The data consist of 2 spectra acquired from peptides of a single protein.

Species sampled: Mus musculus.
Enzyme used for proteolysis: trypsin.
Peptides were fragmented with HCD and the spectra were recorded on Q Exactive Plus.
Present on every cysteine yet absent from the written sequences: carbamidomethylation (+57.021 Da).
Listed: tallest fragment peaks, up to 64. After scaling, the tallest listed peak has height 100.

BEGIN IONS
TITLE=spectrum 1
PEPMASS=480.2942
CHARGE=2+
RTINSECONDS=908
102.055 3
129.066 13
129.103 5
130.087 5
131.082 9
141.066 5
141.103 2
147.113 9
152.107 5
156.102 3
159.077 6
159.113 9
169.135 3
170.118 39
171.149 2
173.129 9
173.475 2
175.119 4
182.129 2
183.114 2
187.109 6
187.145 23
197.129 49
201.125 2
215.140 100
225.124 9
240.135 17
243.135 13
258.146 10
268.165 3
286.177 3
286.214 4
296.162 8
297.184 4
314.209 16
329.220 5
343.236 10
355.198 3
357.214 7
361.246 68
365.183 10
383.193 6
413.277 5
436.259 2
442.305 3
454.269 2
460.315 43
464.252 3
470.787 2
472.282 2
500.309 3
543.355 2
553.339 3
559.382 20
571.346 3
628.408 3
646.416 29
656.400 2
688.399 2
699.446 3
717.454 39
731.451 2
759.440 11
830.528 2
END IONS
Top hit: EIASVVK[hydroxyisobutyryl]K (probable)
Peaks accounted for: 102.055 -> a1 | 129.103 -> y1-18 | 130.087 -> y1-17 | 131.082 -> internal AS-28 | 141.066 -> internal AS-18 | 147.113 -> y1 | 159.077 -> internal AS | 159.113 -> internal SV-28 | 187.109 -> internal SV | 215.140 -> a2 | 225.124 -> b2-18 | 240.135 -> internal ASV-18 | 243.135 -> b2 | 258.146 -> internal ASV | 286.177 -> a3 | 286.214 -> internal VK[hydroxyisobutyryl]-28 | 296.162 -> b3-18 | 314.209 -> internal VK[hydroxyisobutyryl] | 343.236 -> y2-18 | 357.214 -> internal ASVV | 361.246 -> y2 | 383.193 -> b4-18 | 413.277 -> internal VVK[hydroxyisobutyryl] | 442.305 -> y3-18 | 460.315 -> y3 | 500.309 -> internal SVVK[hydroxyisobutyryl] | 559.382 -> y4 | 628.408 -> y5-18 | 646.416 -> y5 | 699.446 -> y6-18 | 717.454 -> y6

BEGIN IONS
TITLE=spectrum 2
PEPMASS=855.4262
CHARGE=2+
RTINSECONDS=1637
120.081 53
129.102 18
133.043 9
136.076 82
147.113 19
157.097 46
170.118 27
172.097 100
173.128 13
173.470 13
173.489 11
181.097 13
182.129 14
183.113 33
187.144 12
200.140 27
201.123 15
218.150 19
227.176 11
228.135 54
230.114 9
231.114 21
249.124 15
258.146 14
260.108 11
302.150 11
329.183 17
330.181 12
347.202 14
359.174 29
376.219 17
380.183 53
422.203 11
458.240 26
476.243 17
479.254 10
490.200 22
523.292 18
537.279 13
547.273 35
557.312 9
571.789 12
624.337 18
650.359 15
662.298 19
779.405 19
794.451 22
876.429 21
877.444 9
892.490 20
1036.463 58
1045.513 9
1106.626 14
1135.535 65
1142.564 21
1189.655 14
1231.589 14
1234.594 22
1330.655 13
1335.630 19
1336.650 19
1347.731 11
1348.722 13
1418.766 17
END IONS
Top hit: VGAFTVVCK[hydroxyisobutyryl]DAEEAK (probable)
Peaks accounted for: 120.081 -> imm(F) | 129.102 -> a2 | 133.043 -> imm(C(cam)) | 147.113 -> y1 | 157.097 -> b2 | 200.140 -> a3 | 201.123 -> y2-17 | 218.150 -> y2 | 228.135 -> b3 | 329.183 -> y3-18 | 359.174 -> internal VVC | 458.240 -> b5-18 | 476.243 -> b5 | 490.200 -> internal CK[hydroxyisobutyryl]D | 547.273 -> y5 | 557.312 -> b6-18 | 662.298 -> y6 | 876.429 -> y7 | 1036.463 -> y8 | 1135.535 -> y9 | 1335.630 -> y11

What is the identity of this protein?
Aspartate aminotransferase, mitochondrial (Got2, P05202).

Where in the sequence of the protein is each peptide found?
EIASVVKK (228-235), VGAFTVVCKDAEEAK (288-302).

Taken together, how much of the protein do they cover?
Sequence coverage: 23/430 residues, 5%.